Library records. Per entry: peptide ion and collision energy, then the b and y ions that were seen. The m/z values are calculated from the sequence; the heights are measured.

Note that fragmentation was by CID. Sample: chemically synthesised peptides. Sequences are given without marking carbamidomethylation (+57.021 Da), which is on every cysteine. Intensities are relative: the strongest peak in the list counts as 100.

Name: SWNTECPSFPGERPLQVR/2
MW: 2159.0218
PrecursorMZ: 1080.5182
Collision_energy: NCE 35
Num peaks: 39
388.162 1 b3
402.246 2 y3
489.209 3 b4
515.330 3 y4
526.304 5 y9++
612.383 49 y5
618.252 2 b5
643.354 4 y11++
691.881 29 y12++
768.484 28 y6
771.896 100 y13++
774.830 1 b13++
778.282 6 b6
823.357 1 b14++
836.417 10 y14++
875.335 1 b7
886.941 7 y15++
897.526 3 y7
943.928 11 b16++
943.963 11 y16++
954.548 2 y8
962.367 2 b8
993.462 3 b17++
1037.002 8 y17++
1051.601 25 y9
1109.436 8 b9
1198.669 4 y10
1206.488 1 b10
1285.701 2 y11
1382.754 7 y12
1392.552 6 b12
1542.785 2 y13
1548.654 20 b13
1671.827 1 y14
1758.790 2 b15
1772.875 1 y15
1886.849 4 b16
1886.918 4 y16
1985.917 15 b17

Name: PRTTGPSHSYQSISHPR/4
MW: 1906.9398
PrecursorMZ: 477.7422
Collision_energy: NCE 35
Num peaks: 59
136.589 1 y2++
137.082 1 y3+++
166.092 1 y4+++
175.119 8 y1
178.108 1 b3++
205.119 4 y3++
232.798 1 y6+++
248.635 6 y4++
254.161 4 b2
257.143 5 b5++
272.172 31 y2
275.484 2 y7+++
305.669 4 b6++
348.693 6 y6++
349.185 6 b7++
355.209 1 b3
362.177 2 b10+++
404.535 24 y10+++
404.863 24 b11+++
409.231 24 y3
412.722 6 y7++
417.714 17 b8++
433.546 18 y11+++
433.874 18 b12+++
456.257 32 b4
461.230 14 b9++
465.897 35 y12+++
471.569 35 b13+++
484.904 1 y13+++
494.254 7 y8++
496.263 100 y4
500.579 9 b14+++
513.278 10 b5
518.587 5 y14+++
537.770 36 y9++
542.762 12 b10++
546.266 10 b15+++
552.269 5 y15+++
604.303 5 y16+++
606.791 35 b11++
609.347 15 y5
610.331 10 b6
649.815 4 y11++
650.307 73 b12++
696.379 10 y6
697.363 13 b7
698.342 13 y12++
706.849 12 b13++
726.853 3 y13++
750.365 12 b14++
777.376 1 y14++
818.895 1 b15++
824.437 2 y7
834.422 1 b8
867.421 1 b16++
921.454 1 b9
987.501 1 y8
1074.533 1 y9
1084.517 1 b10

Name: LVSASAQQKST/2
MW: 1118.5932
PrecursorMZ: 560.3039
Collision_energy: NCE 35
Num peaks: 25
207.098 8 y2
213.160 20 b2
296.158 1 y5++
300.192 7 b3
335.193 12 y3
371.229 5 b4
375.193 1 y7++
410.712 1 y8++
454.228 19 y9++
457.259 26 b9++
458.261 6 b5
463.251 10 y4
500.775 100 b10++
503.762 5 y10++
529.298 15 b6
591.310 12 y5
657.357 7 b7
662.347 13 y6
749.379 28 y7
785.415 17 b8
820.416 12 y8
907.448 94 y9
913.510 43 b9
1000.542 11 b10
1006.516 1 y10

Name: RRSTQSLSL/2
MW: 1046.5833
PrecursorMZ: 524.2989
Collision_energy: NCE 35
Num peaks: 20
219.134 38 y2
251.148 4 b4++
313.210 17 b2
315.178 16 b5++
332.218 9 y3
358.694 54 b6++
400.242 8 b3
415.236 54 b7++
419.250 6 y4
446.248 17 y8++
458.752 100 b8++
501.289 9 b4
547.309 2 y5
629.348 3 b5
648.356 3 y6
716.380 3 b6
735.388 2 y7
829.464 5 b7
891.489 6 y8
916.496 1 b8

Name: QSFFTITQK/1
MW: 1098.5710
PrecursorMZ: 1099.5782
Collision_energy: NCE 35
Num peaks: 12
363.166 6 b3
376.219 100 y3
489.303 45 y4
510.235 8 b4
590.351 63 y5
611.282 11 b5
724.366 16 b6
737.419 59 y6
825.414 10 b7
884.488 63 y7
953.473 61 b8
971.520 25 y8